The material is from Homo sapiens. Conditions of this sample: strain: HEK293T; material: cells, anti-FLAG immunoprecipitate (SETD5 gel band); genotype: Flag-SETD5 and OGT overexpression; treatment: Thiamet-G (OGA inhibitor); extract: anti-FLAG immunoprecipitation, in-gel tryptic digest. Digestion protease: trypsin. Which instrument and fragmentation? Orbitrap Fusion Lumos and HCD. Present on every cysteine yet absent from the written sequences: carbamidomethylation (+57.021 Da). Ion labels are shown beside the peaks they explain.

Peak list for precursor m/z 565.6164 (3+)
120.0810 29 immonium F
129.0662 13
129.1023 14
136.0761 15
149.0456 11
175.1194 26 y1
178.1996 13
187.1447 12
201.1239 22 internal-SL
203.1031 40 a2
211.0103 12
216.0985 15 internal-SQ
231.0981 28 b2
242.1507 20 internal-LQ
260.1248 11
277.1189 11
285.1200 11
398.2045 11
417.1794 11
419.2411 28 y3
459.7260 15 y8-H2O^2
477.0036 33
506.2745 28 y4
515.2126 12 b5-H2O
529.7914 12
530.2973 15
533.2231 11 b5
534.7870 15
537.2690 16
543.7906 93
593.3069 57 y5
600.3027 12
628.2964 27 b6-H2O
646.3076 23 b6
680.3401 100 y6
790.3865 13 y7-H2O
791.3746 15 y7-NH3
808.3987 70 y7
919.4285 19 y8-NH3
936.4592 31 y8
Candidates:
- TESQSLLQQSSSPFR, near certain
Formula: C71H115N21O27; Theoretical neutral mass: 1693.8271 Da; Mass error: +0.1 ppm; Explained intensity: 65%; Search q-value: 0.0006; Protein: Histone-lysine N-methyltransferase SETD5 (SETD5, Q9C0A6); Organism: Homo sapiens; Precursor neutral mass: 1693.827 Da; Stretches of unproven order: T1-E2, S3-S5, P13-F14